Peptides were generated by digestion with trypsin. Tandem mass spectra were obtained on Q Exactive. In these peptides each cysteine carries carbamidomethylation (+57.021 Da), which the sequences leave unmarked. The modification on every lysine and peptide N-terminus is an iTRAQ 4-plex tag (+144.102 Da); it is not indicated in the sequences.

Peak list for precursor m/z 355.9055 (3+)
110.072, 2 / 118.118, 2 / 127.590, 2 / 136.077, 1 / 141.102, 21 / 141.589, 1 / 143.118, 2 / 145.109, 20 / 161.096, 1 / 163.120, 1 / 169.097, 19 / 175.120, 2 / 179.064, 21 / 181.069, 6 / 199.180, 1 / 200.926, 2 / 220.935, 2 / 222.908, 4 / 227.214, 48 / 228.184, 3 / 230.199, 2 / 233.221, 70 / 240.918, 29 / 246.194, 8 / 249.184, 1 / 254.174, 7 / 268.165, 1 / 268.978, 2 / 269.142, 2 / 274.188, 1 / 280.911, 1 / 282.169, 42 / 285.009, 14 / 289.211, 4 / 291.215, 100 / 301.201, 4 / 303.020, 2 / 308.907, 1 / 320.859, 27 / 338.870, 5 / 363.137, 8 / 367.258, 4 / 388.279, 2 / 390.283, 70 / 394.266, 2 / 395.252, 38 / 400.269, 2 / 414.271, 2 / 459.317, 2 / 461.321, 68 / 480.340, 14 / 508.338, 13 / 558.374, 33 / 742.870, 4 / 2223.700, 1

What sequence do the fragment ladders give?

The precursor m/z of 355.9055 at charge 3+ translates to a neutral mass of 1064.695 Da.

Starting from water plus a proton (19.018), the y series reads from the C-terminus:
y1 291.215: +272.197 = K(+144.10)
y2 390.283: +99.068 = V
y3 461.321: +71.038 = A
y4 558.374: +97.053 = P
From the last y ion up to MH+: 507.33 = residues left unassigned

b series, read from the N-terminus, beginning at a proton (1.007):
b1 282.169: +281.162 = H with the terminal +144.10
b2 395.252: +113.083 = L/I
b3 508.338: +113.086 = L/I

The peptide HLIPAVK is the match, with a theoretical mass of 1064.695 Da. The steps do not tell L from I, so the letters chosen there are not shown by the ladders.

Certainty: 99%
Identified fragments: 110.072 (H immonium); 141.102 (int(PA-CO)); 141.589 (b1 2+); 145.109 (whole tag); 169.097 (int(PA)); 254.174 (a1); 268.165 (int(PAV)); 274.188 (y1-NH3); 282.169 (b1); 291.215 (y1); 367.258 (a2); 390.283 (y2); 395.252 (b2); 461.321 (y3); 480.340 (a3); 508.338 (b3); 558.374 (y4)